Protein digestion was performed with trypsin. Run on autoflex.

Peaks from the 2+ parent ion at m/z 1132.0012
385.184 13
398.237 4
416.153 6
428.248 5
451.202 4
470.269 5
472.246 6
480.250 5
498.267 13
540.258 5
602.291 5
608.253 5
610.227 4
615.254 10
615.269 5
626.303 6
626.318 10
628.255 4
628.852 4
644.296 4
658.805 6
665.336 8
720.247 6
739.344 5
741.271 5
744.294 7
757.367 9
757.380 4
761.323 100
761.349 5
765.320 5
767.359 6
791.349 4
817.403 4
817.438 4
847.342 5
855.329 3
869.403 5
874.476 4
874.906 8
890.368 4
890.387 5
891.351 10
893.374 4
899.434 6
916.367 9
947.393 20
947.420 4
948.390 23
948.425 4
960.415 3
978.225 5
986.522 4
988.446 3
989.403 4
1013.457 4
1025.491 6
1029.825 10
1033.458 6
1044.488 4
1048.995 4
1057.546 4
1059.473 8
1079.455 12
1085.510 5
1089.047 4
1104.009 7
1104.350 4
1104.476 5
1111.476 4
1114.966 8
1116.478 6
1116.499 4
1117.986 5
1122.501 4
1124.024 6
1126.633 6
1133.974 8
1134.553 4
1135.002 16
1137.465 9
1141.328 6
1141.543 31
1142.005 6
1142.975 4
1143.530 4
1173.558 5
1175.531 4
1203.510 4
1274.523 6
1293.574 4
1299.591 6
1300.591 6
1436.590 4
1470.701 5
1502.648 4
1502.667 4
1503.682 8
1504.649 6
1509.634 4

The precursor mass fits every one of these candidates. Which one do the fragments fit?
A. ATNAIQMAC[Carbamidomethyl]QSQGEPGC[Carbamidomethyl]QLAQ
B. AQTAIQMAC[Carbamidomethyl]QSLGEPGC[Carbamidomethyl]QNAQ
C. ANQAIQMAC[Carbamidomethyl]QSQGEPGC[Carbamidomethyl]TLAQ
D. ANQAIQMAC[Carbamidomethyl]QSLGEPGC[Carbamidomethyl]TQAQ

D, namely ANQAIQMAC[Carbamidomethyl]QSLGEPGC[Carbamidomethyl]TQAQ.

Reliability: 0.99
Ions assigned:
385.184: b4
470.269: a5
480.250: b5-H2O
498.267: b5
615.254: PGC[Carbamidomethyl]TQA internal
626.318: b6
739.344: b7-H2O
744.294: y7-NH3
757.367: b7
761.323: y7
890.368: y8
947.393: y9
948.390: y9 13C
988.446: b9
1116.499: b10
1175.531: a11
1203.510: b11
1299.591: b12-NH3
1300.591: b12-NH3 13C
1502.667: b14